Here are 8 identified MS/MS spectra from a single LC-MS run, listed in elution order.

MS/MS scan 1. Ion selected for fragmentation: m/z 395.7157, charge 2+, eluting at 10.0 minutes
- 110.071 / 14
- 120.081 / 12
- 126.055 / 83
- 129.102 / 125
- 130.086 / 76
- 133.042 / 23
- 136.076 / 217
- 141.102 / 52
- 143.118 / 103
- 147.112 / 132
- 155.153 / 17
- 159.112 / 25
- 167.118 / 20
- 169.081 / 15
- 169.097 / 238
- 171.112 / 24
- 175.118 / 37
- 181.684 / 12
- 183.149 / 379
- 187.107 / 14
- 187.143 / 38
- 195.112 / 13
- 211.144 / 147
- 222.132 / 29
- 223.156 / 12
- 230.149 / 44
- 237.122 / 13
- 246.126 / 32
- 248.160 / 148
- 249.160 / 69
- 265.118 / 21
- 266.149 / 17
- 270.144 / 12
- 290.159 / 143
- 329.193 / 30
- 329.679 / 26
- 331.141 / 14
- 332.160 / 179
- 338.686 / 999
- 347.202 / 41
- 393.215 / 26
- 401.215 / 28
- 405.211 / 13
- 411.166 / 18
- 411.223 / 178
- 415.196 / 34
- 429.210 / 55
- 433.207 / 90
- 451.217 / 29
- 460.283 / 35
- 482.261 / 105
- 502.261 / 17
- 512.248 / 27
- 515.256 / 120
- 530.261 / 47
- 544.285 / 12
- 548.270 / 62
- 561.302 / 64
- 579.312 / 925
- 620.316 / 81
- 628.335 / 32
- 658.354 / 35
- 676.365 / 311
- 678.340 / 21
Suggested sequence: AVC(cam)IATR, fairly high, 90%
Formula: C32H59N11O10S
Identified fragments: b(5) 515.256 | a(2) 143.118 | y(5) 620.316 | y(3) 347.202 | y(1) 175.118 | y(4) 460.283 | y(3)-H2O 329.193 | y(4)-NH3++ 222.132 | b(2) 171.112 | imm(C(cam)) 133.042 | b(3) 331.141

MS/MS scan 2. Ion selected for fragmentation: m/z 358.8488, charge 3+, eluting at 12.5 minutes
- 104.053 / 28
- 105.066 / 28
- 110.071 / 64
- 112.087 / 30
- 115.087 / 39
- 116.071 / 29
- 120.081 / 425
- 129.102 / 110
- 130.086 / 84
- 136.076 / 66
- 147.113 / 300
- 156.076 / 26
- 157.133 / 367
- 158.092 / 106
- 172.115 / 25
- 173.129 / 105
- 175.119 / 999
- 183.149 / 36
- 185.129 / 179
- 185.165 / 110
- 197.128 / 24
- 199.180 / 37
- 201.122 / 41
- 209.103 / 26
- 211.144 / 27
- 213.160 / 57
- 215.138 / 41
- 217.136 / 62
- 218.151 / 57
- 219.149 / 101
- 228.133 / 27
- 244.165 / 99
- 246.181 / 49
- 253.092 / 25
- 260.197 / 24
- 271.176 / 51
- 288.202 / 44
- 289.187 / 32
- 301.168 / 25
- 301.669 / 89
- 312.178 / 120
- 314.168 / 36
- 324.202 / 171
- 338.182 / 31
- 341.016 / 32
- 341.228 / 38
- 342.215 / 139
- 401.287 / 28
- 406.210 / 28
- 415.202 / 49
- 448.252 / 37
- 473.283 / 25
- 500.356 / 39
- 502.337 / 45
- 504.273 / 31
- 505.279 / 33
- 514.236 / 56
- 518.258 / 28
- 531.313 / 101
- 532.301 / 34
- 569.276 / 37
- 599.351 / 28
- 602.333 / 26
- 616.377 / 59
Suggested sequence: FVGGSLSDHR, fairly high, 90%
Formula: C46H71N15O15
Identified fragments: y(1) 175.119 | imm(F) 120.081 | y(2) 312.178 | y(1)-NH3 158.092 | a(2) 219.149 | imm(H) 110.071 | y(4) 514.236 | y(5)++ 314.168 | imm(R-NH3) 112.087

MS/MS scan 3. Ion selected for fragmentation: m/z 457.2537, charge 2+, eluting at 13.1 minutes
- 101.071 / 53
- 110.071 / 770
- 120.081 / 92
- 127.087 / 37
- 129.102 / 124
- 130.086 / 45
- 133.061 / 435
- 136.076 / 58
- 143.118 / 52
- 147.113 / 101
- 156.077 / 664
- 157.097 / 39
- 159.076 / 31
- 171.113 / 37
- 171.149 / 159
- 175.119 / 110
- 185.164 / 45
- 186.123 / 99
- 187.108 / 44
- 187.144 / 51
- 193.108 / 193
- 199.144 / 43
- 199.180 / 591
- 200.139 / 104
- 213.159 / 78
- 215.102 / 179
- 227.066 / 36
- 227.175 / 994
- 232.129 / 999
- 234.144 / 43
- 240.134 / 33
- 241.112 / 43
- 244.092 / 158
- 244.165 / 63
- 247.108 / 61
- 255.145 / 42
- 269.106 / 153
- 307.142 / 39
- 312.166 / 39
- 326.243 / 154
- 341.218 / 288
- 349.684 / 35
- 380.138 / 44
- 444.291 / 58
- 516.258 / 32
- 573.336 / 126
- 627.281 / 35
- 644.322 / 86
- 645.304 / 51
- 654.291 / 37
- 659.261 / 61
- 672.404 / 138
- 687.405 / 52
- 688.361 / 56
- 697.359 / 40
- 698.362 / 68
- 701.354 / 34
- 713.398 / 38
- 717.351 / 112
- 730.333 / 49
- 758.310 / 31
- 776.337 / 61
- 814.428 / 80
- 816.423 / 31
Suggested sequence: VGISTDPPK, fairly high, 90%
Formula: C40H68N10O14
Identified fragments: y(3) 341.218 | a(2) 129.102 | y(1) 147.113 | y(6) 644.322 | y(8) 814.428 | y(2) 244.165 | y(1)-NH3 130.086 | b(2) 157.097

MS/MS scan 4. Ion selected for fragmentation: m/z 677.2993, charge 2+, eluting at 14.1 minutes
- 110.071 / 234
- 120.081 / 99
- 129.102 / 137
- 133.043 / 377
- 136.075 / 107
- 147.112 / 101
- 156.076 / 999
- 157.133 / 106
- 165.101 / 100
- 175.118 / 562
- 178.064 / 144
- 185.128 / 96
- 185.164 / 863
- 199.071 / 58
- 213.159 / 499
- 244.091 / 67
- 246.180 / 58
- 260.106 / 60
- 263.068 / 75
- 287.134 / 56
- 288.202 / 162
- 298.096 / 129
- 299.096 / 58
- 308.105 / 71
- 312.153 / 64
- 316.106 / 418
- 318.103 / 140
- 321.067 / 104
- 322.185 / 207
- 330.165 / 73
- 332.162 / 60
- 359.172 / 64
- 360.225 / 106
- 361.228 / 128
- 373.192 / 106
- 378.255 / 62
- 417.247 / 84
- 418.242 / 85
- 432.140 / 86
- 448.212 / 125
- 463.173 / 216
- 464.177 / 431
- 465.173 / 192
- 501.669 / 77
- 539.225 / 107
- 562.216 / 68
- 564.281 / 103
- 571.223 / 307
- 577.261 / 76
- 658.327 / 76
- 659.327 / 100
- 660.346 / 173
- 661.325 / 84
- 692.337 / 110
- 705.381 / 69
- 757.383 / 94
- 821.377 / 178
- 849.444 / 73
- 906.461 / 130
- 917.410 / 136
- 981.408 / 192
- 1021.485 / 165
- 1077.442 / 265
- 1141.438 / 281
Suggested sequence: LVC(cam)C(cam)EQM(ox)EIR, high, 99%
Formula: C53H92N16O19S3
Identified fragments: a(2) 185.164 | y(1) 175.118 | b(2) 213.159 | imm(C(cam)) 133.043 | y(8)++ 571.223 | y(8) 1141.438 | y(8)-CH4SO 1077.442 | y(7) 981.408 | y(6) 821.377 | y(2) 288.202 | y(7)-CH4SO 917.410 | y(5) 692.337 | y(8)-CH4SO++ 539.225 | b(3) 373.192 | y(4) 564.281 | y(6)-CH4SO 757.383 | y(3) 417.247 | y(8)-H2O++ 562.216

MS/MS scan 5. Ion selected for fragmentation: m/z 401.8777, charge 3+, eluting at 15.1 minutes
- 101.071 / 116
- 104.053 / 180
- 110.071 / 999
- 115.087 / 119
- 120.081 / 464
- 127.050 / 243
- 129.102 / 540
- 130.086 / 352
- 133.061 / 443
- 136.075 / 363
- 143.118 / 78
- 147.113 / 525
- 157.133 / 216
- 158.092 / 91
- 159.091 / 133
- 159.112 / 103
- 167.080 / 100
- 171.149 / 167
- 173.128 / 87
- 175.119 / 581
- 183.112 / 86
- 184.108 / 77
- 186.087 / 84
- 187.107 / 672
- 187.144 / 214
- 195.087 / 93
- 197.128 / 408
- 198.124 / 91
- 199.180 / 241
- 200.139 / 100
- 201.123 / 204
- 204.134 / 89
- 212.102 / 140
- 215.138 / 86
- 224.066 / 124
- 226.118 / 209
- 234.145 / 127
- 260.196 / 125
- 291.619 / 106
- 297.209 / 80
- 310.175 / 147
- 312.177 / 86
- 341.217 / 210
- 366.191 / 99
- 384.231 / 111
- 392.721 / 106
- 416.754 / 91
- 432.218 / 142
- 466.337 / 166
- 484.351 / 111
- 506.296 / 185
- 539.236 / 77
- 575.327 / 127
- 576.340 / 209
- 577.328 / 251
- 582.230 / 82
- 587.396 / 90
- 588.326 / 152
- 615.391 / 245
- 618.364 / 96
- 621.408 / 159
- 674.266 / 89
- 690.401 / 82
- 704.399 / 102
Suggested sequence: QLSTMHPVYK, fairly high, 90%
Formula: C54H86N14O15S
Identified fragments: imm(H) 110.071 | y(1)-H2O 129.102 | y(1) 147.113 | imm(Y) 136.075 | y(1)-NH3 130.086 | y(4) 506.296 | imm(M) 104.053 | y(2) 310.175 | a(1) 101.071

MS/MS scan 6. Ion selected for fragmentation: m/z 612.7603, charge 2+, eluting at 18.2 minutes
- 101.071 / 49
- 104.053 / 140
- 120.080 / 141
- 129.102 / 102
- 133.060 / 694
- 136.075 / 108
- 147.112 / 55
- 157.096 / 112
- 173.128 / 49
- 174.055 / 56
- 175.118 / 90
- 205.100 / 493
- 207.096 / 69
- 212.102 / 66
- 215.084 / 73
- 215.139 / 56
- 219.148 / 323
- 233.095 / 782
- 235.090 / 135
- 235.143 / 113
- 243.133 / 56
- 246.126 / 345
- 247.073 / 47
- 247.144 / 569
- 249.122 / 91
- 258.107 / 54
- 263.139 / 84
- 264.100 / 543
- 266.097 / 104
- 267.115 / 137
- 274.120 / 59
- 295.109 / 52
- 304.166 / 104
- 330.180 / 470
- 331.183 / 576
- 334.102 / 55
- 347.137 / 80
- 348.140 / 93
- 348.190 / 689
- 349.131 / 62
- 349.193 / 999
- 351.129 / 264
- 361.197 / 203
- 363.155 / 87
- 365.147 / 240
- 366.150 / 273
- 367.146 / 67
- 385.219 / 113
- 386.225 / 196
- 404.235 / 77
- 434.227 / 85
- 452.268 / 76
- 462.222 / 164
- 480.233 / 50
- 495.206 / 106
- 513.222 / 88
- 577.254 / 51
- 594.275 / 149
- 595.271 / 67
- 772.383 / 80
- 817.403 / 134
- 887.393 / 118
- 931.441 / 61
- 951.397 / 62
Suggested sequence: C(cam)IEM(ox)QADWR, fairly high, 90%
Formula: C50H77N15O17S2
Identified fragments: a(2) 246.126 | y(2) 361.197 | imm(M) 104.053 | y(1) 175.118 | y(7) 951.397 | b(2) 274.120 | imm(Q) 101.071

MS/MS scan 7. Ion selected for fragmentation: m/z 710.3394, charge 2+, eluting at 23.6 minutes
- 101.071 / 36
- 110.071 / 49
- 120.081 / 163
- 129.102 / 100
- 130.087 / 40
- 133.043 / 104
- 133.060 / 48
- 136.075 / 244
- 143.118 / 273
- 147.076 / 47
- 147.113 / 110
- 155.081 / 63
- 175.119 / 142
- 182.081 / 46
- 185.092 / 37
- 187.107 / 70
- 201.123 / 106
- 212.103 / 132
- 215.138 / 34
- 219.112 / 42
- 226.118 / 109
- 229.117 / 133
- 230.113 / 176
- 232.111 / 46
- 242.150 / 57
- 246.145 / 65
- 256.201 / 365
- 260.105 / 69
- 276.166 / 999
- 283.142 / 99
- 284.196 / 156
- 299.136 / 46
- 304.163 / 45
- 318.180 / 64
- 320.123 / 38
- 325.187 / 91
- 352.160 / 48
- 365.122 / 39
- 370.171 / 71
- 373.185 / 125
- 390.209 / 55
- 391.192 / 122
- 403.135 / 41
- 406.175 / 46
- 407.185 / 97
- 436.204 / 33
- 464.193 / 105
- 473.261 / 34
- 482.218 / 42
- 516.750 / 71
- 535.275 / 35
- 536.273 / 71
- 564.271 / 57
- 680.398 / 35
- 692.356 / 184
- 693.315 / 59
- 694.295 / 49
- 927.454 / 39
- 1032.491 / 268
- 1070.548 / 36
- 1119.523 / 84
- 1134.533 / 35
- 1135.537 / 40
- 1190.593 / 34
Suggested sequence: AGTASPNEPIFC(cam)R, high, 99%
Formula: C60H94N18O20S
Identified fragments: y(8) 1032.491 | y(5) 692.356 | b(3) 230.113 | imm(F) 120.081 | y(1) 175.119 | b(3)-H2O 212.103 | imm(C(cam)) 133.043 | b(4)-H2O 283.142 | y(9) 1119.523 | b(5)-H2O 370.171 | y(8)++ 516.750 | internal SPN 299.136 | y(3) 482.218 | a(2) 101.071

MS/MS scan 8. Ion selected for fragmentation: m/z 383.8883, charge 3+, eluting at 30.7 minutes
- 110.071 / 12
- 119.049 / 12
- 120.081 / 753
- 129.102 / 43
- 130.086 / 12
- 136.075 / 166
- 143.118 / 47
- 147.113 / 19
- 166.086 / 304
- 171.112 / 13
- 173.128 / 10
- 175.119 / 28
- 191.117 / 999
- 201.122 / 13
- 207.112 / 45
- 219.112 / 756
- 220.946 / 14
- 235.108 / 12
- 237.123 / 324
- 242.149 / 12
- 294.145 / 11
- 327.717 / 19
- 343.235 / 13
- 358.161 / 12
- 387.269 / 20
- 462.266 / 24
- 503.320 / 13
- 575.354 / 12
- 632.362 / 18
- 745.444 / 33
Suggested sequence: YAGILEDLKK, fairly high, 90%
Formula: C53H88N12O16
Identified fragments: imm(Y) 136.075 | a(2) 207.112 | y(1)-H2O 129.102 | y(6) 745.444 | y(1) 147.113 | y(5) 632.362 | y(4) 503.320 | y(1)-NH3 130.086 | b(2) 235.108

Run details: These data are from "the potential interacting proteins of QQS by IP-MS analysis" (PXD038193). The sample derives from Arabidopsis thaliana. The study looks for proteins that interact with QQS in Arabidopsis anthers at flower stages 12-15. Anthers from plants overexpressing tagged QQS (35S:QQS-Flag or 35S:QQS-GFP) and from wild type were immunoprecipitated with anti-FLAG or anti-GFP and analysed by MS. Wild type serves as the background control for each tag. Sample conditions: material: anthers; time: flower stage 12-15; genotype: wild type; extract: anti-FLAG immunoprecipitation. The proteins were cleaved with trypsin. The peptide ions were fragmented by HCD; the mass spectrometer was LTQ.